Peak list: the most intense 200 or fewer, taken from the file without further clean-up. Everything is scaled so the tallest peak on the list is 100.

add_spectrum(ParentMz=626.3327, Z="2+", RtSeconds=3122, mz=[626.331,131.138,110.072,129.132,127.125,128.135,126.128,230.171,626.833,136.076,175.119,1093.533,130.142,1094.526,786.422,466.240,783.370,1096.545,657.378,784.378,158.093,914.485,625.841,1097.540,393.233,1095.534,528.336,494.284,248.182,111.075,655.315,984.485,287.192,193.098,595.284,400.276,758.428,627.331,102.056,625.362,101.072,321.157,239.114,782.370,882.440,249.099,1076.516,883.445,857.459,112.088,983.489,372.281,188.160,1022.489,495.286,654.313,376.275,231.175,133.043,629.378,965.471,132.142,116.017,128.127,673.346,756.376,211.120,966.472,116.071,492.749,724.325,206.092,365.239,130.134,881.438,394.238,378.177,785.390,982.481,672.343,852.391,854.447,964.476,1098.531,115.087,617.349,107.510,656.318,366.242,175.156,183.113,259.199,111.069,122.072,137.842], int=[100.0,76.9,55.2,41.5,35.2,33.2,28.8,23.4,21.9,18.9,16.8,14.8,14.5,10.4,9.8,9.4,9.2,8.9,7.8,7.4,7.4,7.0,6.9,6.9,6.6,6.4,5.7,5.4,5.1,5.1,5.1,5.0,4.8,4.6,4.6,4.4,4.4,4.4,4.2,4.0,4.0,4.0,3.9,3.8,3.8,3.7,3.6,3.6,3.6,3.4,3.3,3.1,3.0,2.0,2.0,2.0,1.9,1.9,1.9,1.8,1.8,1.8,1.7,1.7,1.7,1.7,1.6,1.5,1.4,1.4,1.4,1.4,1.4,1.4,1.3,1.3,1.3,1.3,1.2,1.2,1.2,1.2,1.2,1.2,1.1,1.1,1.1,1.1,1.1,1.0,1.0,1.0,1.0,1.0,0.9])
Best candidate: (+229.16)-GLQEEAGYR
Confidence: very high
PTMs: a TMT 6/10/11-plex tag on the N-terminus
Calculated monoisotopic mass: 1250.6458 Da
Explained intensity: 68%
Cleavages seen: 8 of 8
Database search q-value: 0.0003
Protein: C4a anaphylatoxin (A0ABI7YU38)
Residues: 1709-1717
Taxon: Felis catus
Peaks accounted for: 101.072: imm(Q); 102.056: imm(E); 112.088: imm(R-NH3); 126.128: reporter ion; 127.125: reporter ion; 128.127: reporter ion; 128.135: reporter ion; 129.132: reporter ion; 130.134: reporter ion; 130.142: reporter ion; 131.138: reporter ion; 132.142: reporter ion+i; 136.076: imm(Y); 158.093: y1-NH3; 175.119: y1; 230.171: whole tag; 231.175: whole tag+i; 259.199: a1; 287.192: b1; 321.157: y2-NH3; 372.281: a2; 378.177: y3-NH3; 400.276: b2; 466.240: y4; 528.336: b3; 595.284: y5; 626.331: precursor(2+); 626.833: precursor(2+)+i; 627.331: precursor(2+)+2i; 657.378: b4; 724.325: y6; 758.428: a5; 786.422: b5; 852.391: y7; 857.459: b6; 914.485: b7; 965.471: y8; 966.472: y8+i

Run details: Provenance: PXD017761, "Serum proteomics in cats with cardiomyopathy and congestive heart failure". Biological source: Felis catus. Recorded for this sample: material: serum. Protease used: trypsin. The mass spectrometer was Q Exactive.